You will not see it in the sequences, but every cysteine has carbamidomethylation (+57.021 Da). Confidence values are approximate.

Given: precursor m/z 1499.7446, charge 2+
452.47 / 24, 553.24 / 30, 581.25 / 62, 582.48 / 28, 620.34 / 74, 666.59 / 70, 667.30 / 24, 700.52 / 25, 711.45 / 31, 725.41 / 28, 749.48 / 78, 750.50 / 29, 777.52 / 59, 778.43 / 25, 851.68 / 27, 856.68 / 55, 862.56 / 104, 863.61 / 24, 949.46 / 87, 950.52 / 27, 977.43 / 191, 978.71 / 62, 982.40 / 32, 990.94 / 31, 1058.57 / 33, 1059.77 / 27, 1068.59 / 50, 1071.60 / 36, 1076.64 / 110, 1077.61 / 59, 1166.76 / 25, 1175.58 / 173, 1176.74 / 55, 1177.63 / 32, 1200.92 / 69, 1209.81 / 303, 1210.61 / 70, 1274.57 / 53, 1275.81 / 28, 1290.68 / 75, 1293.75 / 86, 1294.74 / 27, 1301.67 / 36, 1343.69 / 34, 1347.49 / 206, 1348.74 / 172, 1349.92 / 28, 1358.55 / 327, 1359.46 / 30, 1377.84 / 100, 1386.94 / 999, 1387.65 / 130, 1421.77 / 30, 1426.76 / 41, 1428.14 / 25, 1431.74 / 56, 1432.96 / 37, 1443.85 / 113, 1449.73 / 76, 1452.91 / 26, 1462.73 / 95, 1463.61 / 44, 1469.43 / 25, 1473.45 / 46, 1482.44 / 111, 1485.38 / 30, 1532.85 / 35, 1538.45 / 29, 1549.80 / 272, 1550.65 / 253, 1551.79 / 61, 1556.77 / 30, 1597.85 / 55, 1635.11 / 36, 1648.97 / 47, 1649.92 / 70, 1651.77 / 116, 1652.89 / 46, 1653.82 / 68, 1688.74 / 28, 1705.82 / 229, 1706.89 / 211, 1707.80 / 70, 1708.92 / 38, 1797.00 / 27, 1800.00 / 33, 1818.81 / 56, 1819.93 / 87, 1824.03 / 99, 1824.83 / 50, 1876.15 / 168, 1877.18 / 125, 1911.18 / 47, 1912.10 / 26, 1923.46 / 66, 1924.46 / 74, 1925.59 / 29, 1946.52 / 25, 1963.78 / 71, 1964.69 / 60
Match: LLGPAEPVGDSSGLGVSDGDVVDLEEGSISK
Probability: 0.99
Mods: none
Calculated monoisotopic mass: 2997.4666 Da
Error: +2.7 ppm
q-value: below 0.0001
Protein: Uncharacterized protein (CGI_10001806, K1Q6L0)
Protein positions: 95-125
Neutral mass: 2997.475 Da
Residues whose order the peaks leave open: P4-A5, P7-V8, G9-D10, L24-E25, E26-K31
Annotation:
- 452.47: b5
- 581.25: b6
- 620.34: y6
- 777.52: b8
- 778.43: b8 M+1
- 862.56: y8
- 863.61: y8 M+1
- 949.46: b10
- 950.52: b10 M+1
- 977.43: y9
- 1058.57: y10-H2O
- 1059.77: y10-H2O M+1
- 1076.64: y10
- 1077.61: y10 M+1
- 1175.58: y11
- 1176.74: y11 M+1
- 1209.81: y25 2+
- 1290.68: y12
- 1293.75: b14
- 1294.74: b14 M+1
- 1347.49: y13
- 1358.55: y28 2+
- 1377.84: y29-H2O 2+
- 1386.94: y29 2+
- 1421.77: a16
- 1431.74: b16-H2O
- 1449.73: b16
- 1462.73: y14
- 1463.61: y14 M+1
- 1549.80: y15
- 1550.65: y15 M+1
- 1648.97: y16
- 1651.77: b18
- 1652.89: b18 M+1
- 1688.74: y17-NH3
- 1705.82: y17
- 1706.89: y17 M+1
- 1818.81: y18
- 1824.03: b20
- 1876.15: y19
- 1877.18: y19 M+1

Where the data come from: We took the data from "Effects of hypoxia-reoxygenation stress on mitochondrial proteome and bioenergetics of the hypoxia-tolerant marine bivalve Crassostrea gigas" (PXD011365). The sample material stems from Magallana gigas. Sample details: material: gill mitochondria; extract: phosphoprotein-enriched mitochondrial proteins. The digestion used trypsin. Low-resolution MS/MS; allow 0.5 m/z on fragment masses.